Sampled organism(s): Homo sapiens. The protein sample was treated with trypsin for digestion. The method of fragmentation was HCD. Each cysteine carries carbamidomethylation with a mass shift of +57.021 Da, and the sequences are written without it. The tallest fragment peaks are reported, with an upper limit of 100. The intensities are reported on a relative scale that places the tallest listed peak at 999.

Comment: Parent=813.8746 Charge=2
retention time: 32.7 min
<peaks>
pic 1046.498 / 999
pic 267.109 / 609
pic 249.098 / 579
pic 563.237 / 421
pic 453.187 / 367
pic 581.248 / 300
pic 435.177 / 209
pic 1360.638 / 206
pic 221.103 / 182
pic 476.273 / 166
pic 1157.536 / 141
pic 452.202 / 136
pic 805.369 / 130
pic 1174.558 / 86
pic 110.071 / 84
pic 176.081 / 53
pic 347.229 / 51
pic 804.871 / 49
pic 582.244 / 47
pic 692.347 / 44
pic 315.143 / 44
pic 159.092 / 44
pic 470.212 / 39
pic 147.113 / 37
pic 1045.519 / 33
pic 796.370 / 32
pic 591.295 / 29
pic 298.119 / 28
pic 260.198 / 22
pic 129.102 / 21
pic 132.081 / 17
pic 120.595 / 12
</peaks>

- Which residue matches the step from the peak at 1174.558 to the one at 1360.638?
  Measured gap 186.080 versus residue mass 186.079: a match to tryptophan (W).

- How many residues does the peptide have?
  The peptide has 13 residues.

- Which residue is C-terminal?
  K = lysine.

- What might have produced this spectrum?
  1. EHWQPQETN(+0.98)ESLK	0.99

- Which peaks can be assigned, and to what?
  110.07 → immonium H
129.10 → y1-18
147.11 → y1
159.09 → immonium W
249.10 → b2-18
260.20 → y2
267.11 → b2
315.14 → int(WQ)
347.23 → y3
435.18 → b3-18
452.20 → int(HWQ)
453.19 → b3
476.27 → y4
563.24 → b4-18
581.25 → b4
591.30 → y5
692.35 → y6
804.87 → precursor-18(2+)
1046.50 → y9
1157.54 → y10-17
1174.56 → y10
1360.64 → y11

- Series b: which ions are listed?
  b2, b3 and b4.

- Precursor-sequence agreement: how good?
  The calculated m/z comes out at 813.8734, for an error of +1.5 ppm.